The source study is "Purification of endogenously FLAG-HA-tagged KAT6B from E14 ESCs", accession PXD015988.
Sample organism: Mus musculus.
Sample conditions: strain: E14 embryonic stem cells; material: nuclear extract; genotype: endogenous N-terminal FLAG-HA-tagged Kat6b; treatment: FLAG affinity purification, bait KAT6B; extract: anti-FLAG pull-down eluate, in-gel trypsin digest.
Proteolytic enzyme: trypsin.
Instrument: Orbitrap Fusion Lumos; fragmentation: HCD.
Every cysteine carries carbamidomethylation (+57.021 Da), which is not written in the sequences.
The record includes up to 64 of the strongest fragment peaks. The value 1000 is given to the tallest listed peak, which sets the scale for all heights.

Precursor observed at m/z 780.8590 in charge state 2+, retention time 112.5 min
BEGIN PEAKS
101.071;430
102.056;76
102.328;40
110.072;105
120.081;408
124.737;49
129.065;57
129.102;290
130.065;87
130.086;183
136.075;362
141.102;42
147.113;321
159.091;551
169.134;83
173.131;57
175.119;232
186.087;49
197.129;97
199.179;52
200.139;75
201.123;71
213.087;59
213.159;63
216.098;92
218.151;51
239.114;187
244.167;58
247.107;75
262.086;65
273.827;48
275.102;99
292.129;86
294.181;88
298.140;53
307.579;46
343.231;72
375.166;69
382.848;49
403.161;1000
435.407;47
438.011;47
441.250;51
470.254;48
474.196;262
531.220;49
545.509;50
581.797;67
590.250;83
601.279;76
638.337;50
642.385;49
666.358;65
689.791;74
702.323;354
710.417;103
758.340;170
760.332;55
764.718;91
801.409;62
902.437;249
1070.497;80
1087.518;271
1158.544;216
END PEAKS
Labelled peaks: 147.113 [y1 +K], 294.181 [y2 +F], 441.250 [y3 +F], 601.279 [y4 +C], 702.323 [y5 +T], 801.409 [y6 +V], 902.437 [y7 +T], 1087.518 [y9 +GQ], 1158.544 [y10 +A], 275.102 [b2 +(-17.03)-QY], 403.161 [b3 +Q], 474.196 [b4 +A], 531.220 [b5 +G], 760.332 [b7 +QT], 129.102 [y1-H2O], 130.086 [y1-NH3], 1070.497 [y9-NH3], 247.107 [a2], 375.166 [a3], 129.065 [internal AG], 186.087 [internal GQ], 201.123 [internal TV], 262.086 [internal TC], 292.129 [internal YQ], 101.071 [imm. Q], 120.081 [imm. F], 136.075 [imm. Y]
Leading candidate: (-17.03)-QYQAGQTVTCFFK, probability 99%
Mods: cyclisation to pyroglutamate on the N-terminus | Chemical formula: C71H101N17O21S | Calculated monoisotopic mass: 1559.7079 Da | Precursor mass error: -2.8 ppm | Explained intensity: 62% | Bond coverage: 11 of 12 | Protein's organism: Mus musculus